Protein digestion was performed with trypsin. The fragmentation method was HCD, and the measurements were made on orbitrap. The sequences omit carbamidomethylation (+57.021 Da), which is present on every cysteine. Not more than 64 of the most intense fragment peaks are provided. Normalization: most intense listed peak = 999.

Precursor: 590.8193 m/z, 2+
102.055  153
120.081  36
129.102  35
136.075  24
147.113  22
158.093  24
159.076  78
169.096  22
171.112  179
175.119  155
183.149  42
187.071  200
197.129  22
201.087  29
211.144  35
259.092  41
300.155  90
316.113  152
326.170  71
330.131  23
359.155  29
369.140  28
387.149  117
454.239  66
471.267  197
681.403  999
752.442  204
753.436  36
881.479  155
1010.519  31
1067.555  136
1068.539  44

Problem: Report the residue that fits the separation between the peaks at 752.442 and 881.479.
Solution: Gap 129.037: glutamate (E), residue mass 129.043.

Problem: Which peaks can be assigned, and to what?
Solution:
175.119  y1 +R
471.267  y5
681.403  y7 +PL
752.442  y8 +A
881.479  y9 +E
1010.519  y10 +E
1067.555  y11 +G
171.112  b2 +IG
300.155  b3 +E
158.093  y1-NH3
454.239  y5-NH3
159.076  GE-CO internal
169.096  AP internal
183.149  PL-CO internal
187.071  GE internal
201.087  EA internal
211.144  PL internal
259.092  EE internal
316.113  GEE internal
330.131  EEA internal
387.149  GEEA internal
102.055  immonium E

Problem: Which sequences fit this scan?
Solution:
  IGEEAPLPAGAR (confident, 99%)

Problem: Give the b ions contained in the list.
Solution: b2 and b3.

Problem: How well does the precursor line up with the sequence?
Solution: Since the calculated m/z is 590.8197, the error works out to -0.6 ppm.

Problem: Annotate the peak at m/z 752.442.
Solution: The peak at m/z 752.442 comes from y8, that is, the last 8 residues (APLPAGAR), charge 1+.

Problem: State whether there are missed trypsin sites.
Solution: Zero missed sites.